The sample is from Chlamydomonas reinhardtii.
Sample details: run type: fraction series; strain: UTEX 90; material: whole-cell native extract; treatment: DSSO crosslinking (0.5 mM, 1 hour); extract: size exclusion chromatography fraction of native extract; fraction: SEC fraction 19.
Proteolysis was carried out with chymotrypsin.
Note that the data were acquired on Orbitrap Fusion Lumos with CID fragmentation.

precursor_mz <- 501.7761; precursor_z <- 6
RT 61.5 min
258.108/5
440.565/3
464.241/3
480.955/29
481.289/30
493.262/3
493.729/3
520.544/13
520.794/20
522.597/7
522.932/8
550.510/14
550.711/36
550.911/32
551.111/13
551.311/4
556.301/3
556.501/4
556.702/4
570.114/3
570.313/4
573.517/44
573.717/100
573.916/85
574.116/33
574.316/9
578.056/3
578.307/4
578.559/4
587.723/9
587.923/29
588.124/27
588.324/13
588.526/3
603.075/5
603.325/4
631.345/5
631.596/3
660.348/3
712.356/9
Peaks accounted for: 480.955 -> y13+++, 258.108 -> b3+ +AAD, 464.241 -> b9++, 522.597 -> b15+++, 481.289 -> y13+++ isotope, 522.932 -> b15+++ isotope
Proposed peptide: AADVKIVDDSHISVDGKQIKIVSSRDPL
Confidence: 0.60
Other contenders: none in contention
Measured neutral mass: 3004.613 Da